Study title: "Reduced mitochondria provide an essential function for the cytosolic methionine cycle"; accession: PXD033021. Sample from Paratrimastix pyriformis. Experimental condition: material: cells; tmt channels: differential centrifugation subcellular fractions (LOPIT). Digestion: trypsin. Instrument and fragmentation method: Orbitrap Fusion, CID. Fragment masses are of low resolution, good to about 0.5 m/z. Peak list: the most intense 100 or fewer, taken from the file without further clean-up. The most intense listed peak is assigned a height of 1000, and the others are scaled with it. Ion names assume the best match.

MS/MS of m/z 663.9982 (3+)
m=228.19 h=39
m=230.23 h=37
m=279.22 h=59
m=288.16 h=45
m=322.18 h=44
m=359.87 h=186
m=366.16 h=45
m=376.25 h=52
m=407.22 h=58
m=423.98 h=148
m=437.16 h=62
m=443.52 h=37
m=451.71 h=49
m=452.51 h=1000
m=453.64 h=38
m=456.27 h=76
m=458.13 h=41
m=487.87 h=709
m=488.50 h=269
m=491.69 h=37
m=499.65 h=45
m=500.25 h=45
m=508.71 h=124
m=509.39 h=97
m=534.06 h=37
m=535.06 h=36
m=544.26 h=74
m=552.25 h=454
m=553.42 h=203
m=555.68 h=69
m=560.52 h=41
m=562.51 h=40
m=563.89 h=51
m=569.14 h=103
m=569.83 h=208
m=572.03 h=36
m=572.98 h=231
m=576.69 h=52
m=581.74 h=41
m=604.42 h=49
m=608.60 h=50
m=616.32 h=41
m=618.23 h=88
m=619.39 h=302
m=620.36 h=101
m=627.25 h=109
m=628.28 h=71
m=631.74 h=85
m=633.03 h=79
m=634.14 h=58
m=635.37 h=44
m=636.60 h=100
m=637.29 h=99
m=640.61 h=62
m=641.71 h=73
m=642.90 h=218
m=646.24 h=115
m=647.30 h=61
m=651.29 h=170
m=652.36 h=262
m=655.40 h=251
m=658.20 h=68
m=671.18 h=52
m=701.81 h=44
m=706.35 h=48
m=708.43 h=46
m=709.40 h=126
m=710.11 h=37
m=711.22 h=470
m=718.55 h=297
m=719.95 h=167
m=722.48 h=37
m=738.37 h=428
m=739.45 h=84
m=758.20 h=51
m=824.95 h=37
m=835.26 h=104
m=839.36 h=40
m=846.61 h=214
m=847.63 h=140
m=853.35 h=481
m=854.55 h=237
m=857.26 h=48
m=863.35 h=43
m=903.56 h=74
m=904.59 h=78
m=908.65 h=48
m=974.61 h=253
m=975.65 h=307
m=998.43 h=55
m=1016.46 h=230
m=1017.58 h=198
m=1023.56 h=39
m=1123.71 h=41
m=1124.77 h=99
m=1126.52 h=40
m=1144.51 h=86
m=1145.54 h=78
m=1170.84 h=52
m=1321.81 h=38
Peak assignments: y2 (322.18); y3 (437.16); y4 (552.25); y5 (651.29); y6 (738.37); y7 (853.35); y8 (1016.46); y8 2+ (508.71); y9 2+ (544.26); y10 (1144.51); y10 2+ (572.98); b3 (619.39); b4 (718.55); b4 2+ (359.87); b5 (846.61); b5 2+ (423.98); b6 (903.56); b6 2+ (452.51); b7 (974.61); b7 2+ (487.87); b8 2+ (569.83); b11 2+ (719.95); b13 2+ (835.26); y8-H2O (998.43); y10-H2O (1126.52); b11-H2O 2+ (711.22); y4 isotope (553.42); b3 isotope (620.36); y6 isotope (739.45); b5 isotope (847.63); y10 isotope (1145.54)
Top candidate: [TMT6plex]-LIYVQGAYDSVDDM[Oxidation]R (prob. 99%)
Elemental formula: C84[13C]4H137N20[15N]O29S
Calculated mass: 1988.9716 Da
Mass error: +0.6 ppm
Matched intensity: 58%
Bonds covered: 11 of 14
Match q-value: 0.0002
Residues whose order the peaks leave open: L1-Y3, M14-R15